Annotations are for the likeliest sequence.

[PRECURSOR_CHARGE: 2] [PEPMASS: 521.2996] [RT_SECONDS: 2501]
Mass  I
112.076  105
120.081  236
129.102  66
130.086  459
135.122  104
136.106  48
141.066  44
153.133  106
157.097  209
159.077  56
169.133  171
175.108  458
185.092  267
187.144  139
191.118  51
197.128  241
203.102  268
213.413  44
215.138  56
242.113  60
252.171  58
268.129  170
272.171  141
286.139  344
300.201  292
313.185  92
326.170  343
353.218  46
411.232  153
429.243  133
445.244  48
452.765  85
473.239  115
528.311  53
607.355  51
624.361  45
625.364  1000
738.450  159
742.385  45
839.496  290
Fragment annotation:
mz,ion
625.364,y5
175.108,a2
286.139,b3-H2O
326.170,internal PVE
300.201,y2
839.496,y7
203.102,b2
185.092,b2-H2O
197.128,internal PV
120.081,imm(F)
169.133,internal PV-CO
738.450,y6
411.232,y3-H2O
187.144,internal TL-CO
429.243,y3
473.239,internal PVEF
153.133,y1
135.122,y1-H2O
313.185,y5++
215.138,internal TL
528.311,y4
607.355,y5-H2O
136.106,y1-NH3
First choice: TTTLPVEFK[+6.0201]
Est. probability: 0.99
Molecular formula: C42[13C]6H78N10O15; Calculated monoisotopic mass: 1040.5849 Da; Precursor mass error: -0.3 ppm; Intensity explained: 75%

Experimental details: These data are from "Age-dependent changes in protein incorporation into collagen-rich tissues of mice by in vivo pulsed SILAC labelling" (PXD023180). The sample was sourced from Mus musculus. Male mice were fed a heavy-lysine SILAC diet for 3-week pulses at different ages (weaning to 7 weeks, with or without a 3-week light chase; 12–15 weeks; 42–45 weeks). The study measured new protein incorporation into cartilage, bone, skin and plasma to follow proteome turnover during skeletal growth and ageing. Sample details: treatment: pulsed SILAC heavy lysine diet. The proteins were cleaved with trypsin. The spectra were recorded with HCD fragmentation.